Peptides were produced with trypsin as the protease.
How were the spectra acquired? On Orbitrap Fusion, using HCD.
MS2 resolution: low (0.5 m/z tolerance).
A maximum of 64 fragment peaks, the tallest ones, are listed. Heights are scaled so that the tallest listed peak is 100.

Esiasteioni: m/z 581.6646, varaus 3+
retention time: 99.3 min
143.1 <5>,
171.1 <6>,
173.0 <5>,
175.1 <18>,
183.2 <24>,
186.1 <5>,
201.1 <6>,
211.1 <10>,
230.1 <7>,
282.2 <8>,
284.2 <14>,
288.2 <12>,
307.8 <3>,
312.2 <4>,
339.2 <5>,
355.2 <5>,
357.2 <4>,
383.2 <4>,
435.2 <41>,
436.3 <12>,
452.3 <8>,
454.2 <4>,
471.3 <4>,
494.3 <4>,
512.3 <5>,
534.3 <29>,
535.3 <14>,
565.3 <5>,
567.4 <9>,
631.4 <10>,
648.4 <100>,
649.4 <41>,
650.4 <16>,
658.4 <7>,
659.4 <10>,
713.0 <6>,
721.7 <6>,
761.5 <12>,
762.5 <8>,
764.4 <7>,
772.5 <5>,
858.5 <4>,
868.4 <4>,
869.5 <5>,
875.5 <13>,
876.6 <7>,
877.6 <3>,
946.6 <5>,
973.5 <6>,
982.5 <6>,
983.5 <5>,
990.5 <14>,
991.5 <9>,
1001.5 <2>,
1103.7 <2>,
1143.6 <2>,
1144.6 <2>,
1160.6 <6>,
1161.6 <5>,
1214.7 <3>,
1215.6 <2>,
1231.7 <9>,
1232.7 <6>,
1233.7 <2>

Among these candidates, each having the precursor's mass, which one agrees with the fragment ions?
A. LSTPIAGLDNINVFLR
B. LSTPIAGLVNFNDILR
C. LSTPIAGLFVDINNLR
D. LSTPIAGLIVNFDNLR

A, i.e. LSTPIAGLDNINVFLR.

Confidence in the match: 99%
Labelled peaks:
a2	173.0
y1	175.1
b2-H2O	183.2
b2	201.1
b3-H2O	284.2
y2	288.2
y3	435.2
y3+i	436.3
b5-H2O	494.3
b5	512.3
y4	534.3
b6-H2O	565.3
y5-NH3	631.4
y5	648.4
y5+i	649.4
y13²⁺	721.7
y6	761.5
y6+i	762.5
y7-NH3	858.5
b9	868.4
y7	875.5
y7+i	876.6
y8-NH3	973.5
b10	982.5
b10+i	983.5
y8	990.5
y8+i	991.5
y9	1103.7
y10	1160.6
y10+i	1161.6
y11-NH3	1214.7
y11-NH3+i	1215.6
y11	1231.7
y11+i	1232.7